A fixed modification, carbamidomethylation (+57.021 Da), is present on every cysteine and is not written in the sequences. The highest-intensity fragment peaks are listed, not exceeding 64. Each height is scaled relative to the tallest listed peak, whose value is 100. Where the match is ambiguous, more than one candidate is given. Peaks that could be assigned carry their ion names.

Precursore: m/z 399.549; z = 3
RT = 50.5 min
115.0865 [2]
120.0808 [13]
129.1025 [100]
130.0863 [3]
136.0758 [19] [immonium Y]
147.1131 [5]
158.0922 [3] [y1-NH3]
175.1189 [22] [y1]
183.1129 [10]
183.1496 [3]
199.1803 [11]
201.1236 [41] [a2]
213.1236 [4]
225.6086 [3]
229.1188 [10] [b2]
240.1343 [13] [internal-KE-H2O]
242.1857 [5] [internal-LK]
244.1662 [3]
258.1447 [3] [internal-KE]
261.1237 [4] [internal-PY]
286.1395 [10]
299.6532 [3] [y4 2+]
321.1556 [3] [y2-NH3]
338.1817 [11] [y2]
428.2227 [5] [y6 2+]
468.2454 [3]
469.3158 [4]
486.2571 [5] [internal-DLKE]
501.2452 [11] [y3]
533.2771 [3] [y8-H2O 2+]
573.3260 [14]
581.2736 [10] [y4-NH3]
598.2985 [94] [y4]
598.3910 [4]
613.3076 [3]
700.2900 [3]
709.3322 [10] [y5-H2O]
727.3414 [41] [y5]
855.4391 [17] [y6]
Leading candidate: LDLKEPYYR (high, 99%)
Molecular formula: C56H85N13O16 | Share of listed intensity explained: 63% | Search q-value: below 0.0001 | Observed mass: 1195.625 Da

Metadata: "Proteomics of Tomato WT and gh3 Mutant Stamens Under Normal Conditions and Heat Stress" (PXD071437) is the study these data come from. The sample under study is from Solanum lycopersicum. The sample was digested using trypsin. For these measurements the instrument was Q Exactive.